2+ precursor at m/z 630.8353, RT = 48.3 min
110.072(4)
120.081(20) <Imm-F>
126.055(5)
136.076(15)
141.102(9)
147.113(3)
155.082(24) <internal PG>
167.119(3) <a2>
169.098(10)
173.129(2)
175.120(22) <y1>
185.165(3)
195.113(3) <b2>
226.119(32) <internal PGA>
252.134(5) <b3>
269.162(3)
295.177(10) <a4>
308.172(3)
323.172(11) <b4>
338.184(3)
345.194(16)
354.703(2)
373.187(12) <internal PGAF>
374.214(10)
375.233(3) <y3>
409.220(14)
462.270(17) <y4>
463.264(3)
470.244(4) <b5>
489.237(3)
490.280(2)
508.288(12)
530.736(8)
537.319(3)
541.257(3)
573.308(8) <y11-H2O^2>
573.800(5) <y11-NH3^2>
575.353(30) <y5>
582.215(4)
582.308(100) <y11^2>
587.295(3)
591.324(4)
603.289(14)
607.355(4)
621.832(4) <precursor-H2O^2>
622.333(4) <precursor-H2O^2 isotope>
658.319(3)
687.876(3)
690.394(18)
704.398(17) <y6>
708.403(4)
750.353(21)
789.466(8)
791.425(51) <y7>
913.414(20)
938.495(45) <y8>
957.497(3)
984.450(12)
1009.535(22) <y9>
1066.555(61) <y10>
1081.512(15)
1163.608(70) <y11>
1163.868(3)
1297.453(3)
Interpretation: PPGAFSELSSLR [99%]
Elemental formula: C56H89N15O18 | Monoisotopic mass: 1259.6510 Da | Bonds covered: 10 of 11 | Residues whose order the peaks leave open: S10-L11

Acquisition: Taxon: Homo sapiens. The spectra were recorded with HCD fragmentation.